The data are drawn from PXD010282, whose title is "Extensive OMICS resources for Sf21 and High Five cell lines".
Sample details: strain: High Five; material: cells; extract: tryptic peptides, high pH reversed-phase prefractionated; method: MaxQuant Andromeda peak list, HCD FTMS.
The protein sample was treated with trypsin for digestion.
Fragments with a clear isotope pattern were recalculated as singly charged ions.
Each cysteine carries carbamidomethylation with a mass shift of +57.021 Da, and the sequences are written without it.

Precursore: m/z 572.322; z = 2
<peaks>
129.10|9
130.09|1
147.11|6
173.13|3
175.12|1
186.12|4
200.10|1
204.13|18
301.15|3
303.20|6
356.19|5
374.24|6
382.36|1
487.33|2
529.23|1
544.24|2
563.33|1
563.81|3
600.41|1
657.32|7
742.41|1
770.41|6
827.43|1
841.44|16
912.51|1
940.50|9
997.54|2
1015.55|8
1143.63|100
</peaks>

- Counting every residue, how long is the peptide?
  11 residues.

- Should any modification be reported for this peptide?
  No, none.

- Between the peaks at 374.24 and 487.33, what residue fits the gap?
  Here the gap is 113.09, a match for leucine or isoleucine (L/I) with its residue mass of 113.08.

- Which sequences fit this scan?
  KGDQDIIAVGK
Assignment confidence: very high

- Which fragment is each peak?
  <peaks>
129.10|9 y1-H2O
130.09|1 y1-NH3
147.11|6 y1
173.13|3 unknown
175.12|1 unknown
186.12|4 b2
200.10|1 unknown
204.13|18 y2
301.15|3 b3
303.20|6 y3
356.19|5 unknown
374.24|6 y4
382.36|1 unknown
487.33|2 y5
529.23|1 unknown
544.24|2 b5
563.33|1 precursor-H2O²⁺
563.81|3 precursor-NH3²⁺
600.41|1 y6
657.32|7 b6
742.41|1 a7
770.41|6 b7
827.43|1 unknown
841.44|16 b8
912.51|1 unknown
940.50|9 b9
997.54|2 b10
1015.55|8 y10
1143.63|100 precursor
</peaks>

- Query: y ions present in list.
  y1, y2, y3, y4, y5, y6 and y10.